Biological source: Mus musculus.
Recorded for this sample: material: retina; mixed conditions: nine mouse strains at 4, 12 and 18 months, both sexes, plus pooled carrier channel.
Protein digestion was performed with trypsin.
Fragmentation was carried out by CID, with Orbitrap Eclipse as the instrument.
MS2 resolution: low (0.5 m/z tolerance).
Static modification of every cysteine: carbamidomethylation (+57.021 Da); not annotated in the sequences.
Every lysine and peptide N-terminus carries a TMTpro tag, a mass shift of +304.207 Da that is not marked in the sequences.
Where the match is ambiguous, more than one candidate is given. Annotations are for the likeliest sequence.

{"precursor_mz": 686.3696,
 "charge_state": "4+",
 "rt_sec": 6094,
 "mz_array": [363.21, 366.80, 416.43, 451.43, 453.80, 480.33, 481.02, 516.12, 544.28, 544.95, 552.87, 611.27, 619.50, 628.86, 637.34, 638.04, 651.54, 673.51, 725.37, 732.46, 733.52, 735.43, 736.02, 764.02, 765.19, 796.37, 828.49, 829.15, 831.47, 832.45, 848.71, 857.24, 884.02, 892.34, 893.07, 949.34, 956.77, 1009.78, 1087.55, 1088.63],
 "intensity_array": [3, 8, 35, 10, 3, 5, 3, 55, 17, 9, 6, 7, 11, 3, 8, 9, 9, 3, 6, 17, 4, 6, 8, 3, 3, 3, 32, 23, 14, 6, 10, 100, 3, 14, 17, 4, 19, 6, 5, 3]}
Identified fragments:
y1 451.43
y2 611.27
y3 725.37
y3++ 363.21
y4 796.37
y8++ 637.34
y11++ 828.49
y12++ 857.24
y13++ 892.34
y14++ 956.77
b4 619.50
b5 732.46
b5++ 366.80
b6 831.47
b6++ 416.43
b8++ 516.12
b9 1087.55
b9++ 544.28
b12++ 735.43
b13++ 764.02
b17++ 1009.78
b5 isotope 733.52
b6 isotope 832.45
b9 isotope 1088.63
Hits:
- AGSVLVQAGPWVGYEQANCK (secure, 99%)
Mods: only the fixed ones
Monoisotopic mass: 2741.4456 Da
From protein: Beta-crystallin B2 (Crybb2, P62696)
Position in protein: 49-68
Observed mass: 2741.449 Da